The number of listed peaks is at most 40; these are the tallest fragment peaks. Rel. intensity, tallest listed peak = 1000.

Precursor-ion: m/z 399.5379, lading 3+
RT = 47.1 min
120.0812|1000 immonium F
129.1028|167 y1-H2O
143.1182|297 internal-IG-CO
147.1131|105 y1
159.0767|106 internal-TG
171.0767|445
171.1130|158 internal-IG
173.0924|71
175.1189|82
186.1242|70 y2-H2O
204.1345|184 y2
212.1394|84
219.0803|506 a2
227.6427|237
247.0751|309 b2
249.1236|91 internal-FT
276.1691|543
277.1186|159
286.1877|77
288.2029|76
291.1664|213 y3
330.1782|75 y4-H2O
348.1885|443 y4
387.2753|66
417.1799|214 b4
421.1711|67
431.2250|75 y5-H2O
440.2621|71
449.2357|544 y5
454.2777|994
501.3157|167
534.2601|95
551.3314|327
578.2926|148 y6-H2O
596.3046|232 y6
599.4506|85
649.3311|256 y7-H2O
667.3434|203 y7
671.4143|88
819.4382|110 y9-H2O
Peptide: DMIGIAFTGSGK (very high, 99%)
Molecular formula: C52H85N13O17S; Monoisotopic mass: 1195.5907 Da; Precursor error: +1.0 ppm; Cleavages seen: 9 of 11; From protein: Probable ATP-dependent RNA helicase DDX41 (DDX41, Q9UJV9); Precursor neutral mass: 1195.592 Da

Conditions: This sample is of Homo sapiens origin. Enzyme used for proteolysis: trypsin. The method of fragmentation was HCD.